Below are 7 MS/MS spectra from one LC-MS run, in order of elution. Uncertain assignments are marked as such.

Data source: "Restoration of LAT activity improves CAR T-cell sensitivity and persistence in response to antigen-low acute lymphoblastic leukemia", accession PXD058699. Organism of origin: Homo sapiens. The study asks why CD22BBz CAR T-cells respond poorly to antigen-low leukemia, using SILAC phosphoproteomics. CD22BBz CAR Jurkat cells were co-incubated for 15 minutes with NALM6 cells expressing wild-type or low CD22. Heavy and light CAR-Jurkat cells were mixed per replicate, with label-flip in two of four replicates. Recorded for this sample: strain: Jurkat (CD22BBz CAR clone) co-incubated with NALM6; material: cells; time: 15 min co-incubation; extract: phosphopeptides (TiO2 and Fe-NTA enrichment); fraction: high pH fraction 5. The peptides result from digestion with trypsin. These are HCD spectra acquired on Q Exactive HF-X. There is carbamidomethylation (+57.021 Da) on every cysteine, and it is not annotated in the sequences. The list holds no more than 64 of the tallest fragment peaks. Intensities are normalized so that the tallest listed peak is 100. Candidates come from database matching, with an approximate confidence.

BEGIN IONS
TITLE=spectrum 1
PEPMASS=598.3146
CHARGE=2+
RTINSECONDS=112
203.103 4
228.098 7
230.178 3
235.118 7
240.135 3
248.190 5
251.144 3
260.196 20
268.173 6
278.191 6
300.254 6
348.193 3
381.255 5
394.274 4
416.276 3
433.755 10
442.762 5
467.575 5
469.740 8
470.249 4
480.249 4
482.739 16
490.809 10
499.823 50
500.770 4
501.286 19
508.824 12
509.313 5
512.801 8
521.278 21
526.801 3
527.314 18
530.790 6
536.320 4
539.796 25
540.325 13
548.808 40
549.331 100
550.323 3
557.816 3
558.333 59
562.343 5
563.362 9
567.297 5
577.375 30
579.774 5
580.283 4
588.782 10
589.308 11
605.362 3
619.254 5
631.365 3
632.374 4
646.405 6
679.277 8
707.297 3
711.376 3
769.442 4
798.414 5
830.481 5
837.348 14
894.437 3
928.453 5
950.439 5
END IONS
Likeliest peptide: TTSR(+6.02)S(+79.97)PVLSR(+6.02)
Conf.: unlikely
Lower-ranked matches: none in contention
Ion assignments: 203.103 b2; 251.144 y2-NH3; 268.173 y2; 381.255 y3; 521.278 b5-H3PO4; 549.331 prec-H3PO4++; 577.375 y5; 589.308 prec-H2O++; 619.254 b5; 646.405 y6-H3PO4; 830.481 b8-H3PO4; 928.453 b8

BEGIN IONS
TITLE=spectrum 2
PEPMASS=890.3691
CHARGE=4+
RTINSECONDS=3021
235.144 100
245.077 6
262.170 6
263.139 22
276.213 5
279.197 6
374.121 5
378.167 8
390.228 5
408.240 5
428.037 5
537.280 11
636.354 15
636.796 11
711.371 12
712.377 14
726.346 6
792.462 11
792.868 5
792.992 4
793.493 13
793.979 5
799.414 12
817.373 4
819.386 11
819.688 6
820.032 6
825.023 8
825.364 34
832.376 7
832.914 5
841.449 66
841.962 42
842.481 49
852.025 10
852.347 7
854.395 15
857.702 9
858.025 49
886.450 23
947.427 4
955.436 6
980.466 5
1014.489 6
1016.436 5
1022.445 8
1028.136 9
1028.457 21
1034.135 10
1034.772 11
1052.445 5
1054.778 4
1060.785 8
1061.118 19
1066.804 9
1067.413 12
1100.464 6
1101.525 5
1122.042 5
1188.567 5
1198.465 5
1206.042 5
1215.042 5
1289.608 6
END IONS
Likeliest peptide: YVDEENS(+79.97)DGETS(+79.97)NHR(+6.02)LQETSSQSYVEEQK(+4.03)
Conf.: possible
Lower-ranked matches: YVDEENS(+79.97)DGET(+79.97)SNHR(+6.02)LQETSSQSYVEEQK(+4.03) - unlikely; YVDEENSDGET(+79.97)S(+79.97)NHR(+6.02)LQETSSQSYVEEQK(+4.03) - unlikely; YVDEENS(+79.97)DGETSNHR(+6.02)LQET(+79.97)SSQSYVEEQK(+4.03) - unlikely
Ion assignments (top candidate): 235.144 a2; 262.170 y2-NH3; 263.139 b2; 279.197 y2; 374.121 internal DEE; 378.167 b3; 390.228 y3-H2O; 408.240 y3; 537.280 y4; 636.354 y5; 636.796 y11-NH3++; 799.414 y6; 886.450 y7; 1014.489 y8; 1061.118 y26+++; 1101.525 y9; 1122.042 y19-H3PO4++; 1188.567 y10; 1289.608 y11

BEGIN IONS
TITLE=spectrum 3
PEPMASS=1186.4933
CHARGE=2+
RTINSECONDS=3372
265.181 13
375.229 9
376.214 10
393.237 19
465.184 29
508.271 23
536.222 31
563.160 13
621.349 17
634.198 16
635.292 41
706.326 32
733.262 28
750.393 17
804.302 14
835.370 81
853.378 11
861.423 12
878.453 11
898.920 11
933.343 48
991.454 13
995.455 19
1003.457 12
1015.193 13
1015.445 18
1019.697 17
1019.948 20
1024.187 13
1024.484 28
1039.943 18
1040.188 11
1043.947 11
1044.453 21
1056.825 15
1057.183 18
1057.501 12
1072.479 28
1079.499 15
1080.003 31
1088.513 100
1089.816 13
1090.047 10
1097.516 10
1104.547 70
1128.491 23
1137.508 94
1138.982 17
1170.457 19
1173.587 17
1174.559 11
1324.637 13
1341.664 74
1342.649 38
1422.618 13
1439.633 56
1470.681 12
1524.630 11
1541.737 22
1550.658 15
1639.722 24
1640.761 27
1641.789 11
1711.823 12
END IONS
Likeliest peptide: S(+79.97)GGSGHAVAEPAS(+79.97)PEQELDQNK(+4.03)
Conf.: possible
Lower-ranked matches: SGGS(+79.97)GHAVAEPAS(+79.97)PEQELDQNK(+4.03) - possible
Ion assignments (top candidate): 265.181 y2; 375.229 y3-H2O; 376.214 y3-NH3; 393.237 y3; 465.184 b6-H3PO4; 508.271 y4; 536.222 b7-H3PO4; 563.160 b6; 621.349 y5; 634.198 b7; 635.292 b8-H3PO4; 706.326 b9-H3PO4; 733.262 b8; 750.393 y6; 804.302 b9; 835.370 b10-H3PO4; 861.423 y7-NH3; 878.453 y7; 933.343 b10; 1003.457 b12-H3PO4; 1104.547 y9; 1137.508 prec-H3PO4++; 1170.457 b13-H3PO4; 1341.664 y12-H3PO4; 1422.618 y12-NH3; 1439.633 y12; 1524.630 b16-H3PO4; 1541.737 y14-H3PO4; 1550.658 y13-H2O; 1639.722 y14; 1711.823 y16-H3PO4

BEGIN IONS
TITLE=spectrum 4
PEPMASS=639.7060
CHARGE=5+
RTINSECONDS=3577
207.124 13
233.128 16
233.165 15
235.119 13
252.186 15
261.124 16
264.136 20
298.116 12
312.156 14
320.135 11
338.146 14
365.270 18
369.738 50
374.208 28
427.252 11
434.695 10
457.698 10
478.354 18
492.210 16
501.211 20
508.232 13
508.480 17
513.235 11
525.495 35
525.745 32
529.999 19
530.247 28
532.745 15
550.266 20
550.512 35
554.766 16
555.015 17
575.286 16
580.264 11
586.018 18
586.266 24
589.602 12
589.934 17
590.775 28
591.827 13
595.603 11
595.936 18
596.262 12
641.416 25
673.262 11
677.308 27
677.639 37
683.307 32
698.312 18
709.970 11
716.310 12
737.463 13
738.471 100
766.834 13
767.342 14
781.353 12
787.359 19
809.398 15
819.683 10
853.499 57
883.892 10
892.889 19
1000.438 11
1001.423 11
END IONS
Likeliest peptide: EAHHSNTHSPEVS(+79.97)HPHPPSPVDPYLLTK(+4.03)
Conf.: possible
Lower-ranked matches: EAHHSNTHSPEVSHPHPPS(+79.97)PVDPYLLTK(+4.03) - unlikely; EAHHSNTHS(+79.97)PEVSHPHPPSPVDPYLLTK(+4.03) - unlikely
Ion assignments (top candidate): 252.186 y2; 312.156 internal PVD; 320.135 b3-H2O; 338.146 b3; 365.270 y3; 369.738 y6++; 374.208 internal PYL; 427.252 y7++; 457.698 b8++; 478.354 y4; 492.210 b9-H2O++; 501.211 b9++; 641.416 y5; 698.312 b13-H3PO4++; 738.471 y6; 766.834 b14-H3PO4++; 767.342 b14-H3PO4++ isotope; 819.683 b22+++; 853.499 y7; 883.892 b16-H3PO4++; 1001.423 b9

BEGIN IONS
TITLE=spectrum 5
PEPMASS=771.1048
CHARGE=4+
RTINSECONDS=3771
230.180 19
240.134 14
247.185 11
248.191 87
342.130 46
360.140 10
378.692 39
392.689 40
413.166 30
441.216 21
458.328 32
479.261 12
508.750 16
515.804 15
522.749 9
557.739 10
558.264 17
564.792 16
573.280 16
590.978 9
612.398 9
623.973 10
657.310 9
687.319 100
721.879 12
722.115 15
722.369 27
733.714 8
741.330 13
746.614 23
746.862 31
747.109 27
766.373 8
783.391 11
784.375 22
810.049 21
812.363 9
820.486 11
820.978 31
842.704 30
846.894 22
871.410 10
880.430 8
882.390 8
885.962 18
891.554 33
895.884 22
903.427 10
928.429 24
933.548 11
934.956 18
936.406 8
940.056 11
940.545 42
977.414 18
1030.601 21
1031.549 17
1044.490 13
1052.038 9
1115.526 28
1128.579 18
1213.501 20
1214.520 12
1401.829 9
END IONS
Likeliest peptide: YR(+6.02)EYS(+79.97)PPYAPSHQQYPPSHAT(+79.97)PLPK(+4.03)
Conf.: likely
Lower-ranked matches: YR(+6.02)EYS(+79.97)PPYAPSHQQYPPS(+79.97)HATPLPK(+4.03) - unlikely
Ion assignments (top candidate): 230.180 y2-H2O; 248.191 y2; 392.689 b6-H3PO4++; 441.216 b7-H3PO4++; 458.328 y4; 515.804 y10-H3PO4++; 522.749 b8-H3PO4++; 558.264 b9-H3PO4++; 564.792 y10++; 612.398 y6-H3PO4; 687.319 b5-H3PO4; 741.330 internal PSHQQY; 746.614 prec-H3PO4++++; 746.862 prec-H3PO4++++ isotope; 747.109 prec-H3PO4++++ 2nd isotope; 766.373 y20+++; 784.375 b6-H3PO4; 846.894 b14-H3PO4++; 885.962 y16-H3PO4++; 895.884 b14++; 928.429 b15-H3PO4++; 933.548 y9-H3PO4; 934.956 y16++; 977.414 b15++; 1030.601 y10-H3PO4; 1044.490 b8-H3PO4; 1115.526 b9-H3PO4; 1128.579 y10; 1213.501 b9

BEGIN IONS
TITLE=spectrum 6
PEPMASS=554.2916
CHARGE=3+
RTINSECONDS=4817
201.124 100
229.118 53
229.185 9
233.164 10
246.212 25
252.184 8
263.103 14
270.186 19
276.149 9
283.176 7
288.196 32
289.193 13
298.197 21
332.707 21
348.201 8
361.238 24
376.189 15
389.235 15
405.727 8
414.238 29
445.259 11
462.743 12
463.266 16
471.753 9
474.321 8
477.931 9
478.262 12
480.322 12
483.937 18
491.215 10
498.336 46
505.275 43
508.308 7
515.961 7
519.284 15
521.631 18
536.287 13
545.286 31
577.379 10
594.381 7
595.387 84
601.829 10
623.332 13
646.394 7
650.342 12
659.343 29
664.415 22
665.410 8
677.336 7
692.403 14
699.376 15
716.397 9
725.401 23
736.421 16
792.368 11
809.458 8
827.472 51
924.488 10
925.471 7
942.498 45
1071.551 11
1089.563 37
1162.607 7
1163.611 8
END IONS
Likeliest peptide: LK(+4.03)DLFDYS(+79.97)PPLHK(+4.03)
Conf.: confident
Lower-ranked matches: none in contention
Calculated monoisotopic mass: 1659.8513 Da; Explained intensity: 70%; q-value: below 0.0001
Ion assignments: 201.124 internal DL-CO; 229.118 internal DL; 229.185 b2-NH3; 246.212 b2; 263.103 internal FD; 270.186 y2-H2O; 288.196 y2; 298.197 y5++; 332.707 y6-H3PO4++; 348.201 internal PLH; 361.238 b3; 376.189 internal DLF; 414.238 y7-H3PO4++; 445.259 internal PPLH; 471.753 y8-H3PO4++; 474.321 b4; 480.322 y4-H2O; 491.215 internal DLFD; 498.336 y4; 508.308 internal K(+4.03)DLF; 521.631 prec-H3PO4+++; 545.286 y9-H3PO4++; 595.387 y5; 601.829 y10-H3PO4++; 659.343 y11-H3PO4++; 664.415 y6-H3PO4; 725.401 y12-H3PO4++; 736.421 b6; 827.472 y7-H3PO4; 942.498 y8-H3PO4; 1089.563 y9-H3PO4; 1162.607 b10-H3PO4; 1163.611 b10-H3PO4 isotope

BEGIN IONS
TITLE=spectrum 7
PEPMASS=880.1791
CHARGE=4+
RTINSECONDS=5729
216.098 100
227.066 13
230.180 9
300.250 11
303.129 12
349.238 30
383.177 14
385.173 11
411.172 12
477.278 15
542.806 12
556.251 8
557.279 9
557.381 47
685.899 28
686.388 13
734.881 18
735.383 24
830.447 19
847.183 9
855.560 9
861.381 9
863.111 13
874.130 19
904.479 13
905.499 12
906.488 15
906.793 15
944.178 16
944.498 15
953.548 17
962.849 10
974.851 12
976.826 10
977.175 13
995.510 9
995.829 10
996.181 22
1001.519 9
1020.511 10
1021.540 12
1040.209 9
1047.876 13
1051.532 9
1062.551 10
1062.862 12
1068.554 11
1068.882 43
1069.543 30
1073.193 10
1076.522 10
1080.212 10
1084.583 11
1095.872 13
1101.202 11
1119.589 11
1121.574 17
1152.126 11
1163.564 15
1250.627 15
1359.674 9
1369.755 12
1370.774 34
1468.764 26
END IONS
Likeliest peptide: SQSDDGPIMWVR(+6.02)PGEQM(+15.99)IPTADMPK(+4.03)S(+79.97)PFK(+4.03)R(+6.02)
Conf.: probable
Lower-ranked matches: none in contention
Calculated monoisotopic mass: 3516.6884 Da; Explained intensity: 45%
Ion assignments: 216.098 b2; 230.180 internal PK(+4.03); 303.129 b3; 385.173 internal PTAD; 477.278 y7++; 542.806 y8++; 557.381 y4; 685.899 y12-H3PO4++; 734.881 y12++; 735.383 y12++ isotope; 855.560 y7-H3PO4; 863.111 y21+++; 906.793 y22+++; 944.498 y23+++; 953.548 y7; 976.826 y24+++; 995.829 y25+++; 1021.540 y18-H3PO4++; 1084.583 y8; 1152.126 y20-H3PO4++; 1359.674 y22++; 1370.774 y12-H3PO4; 1468.764 y12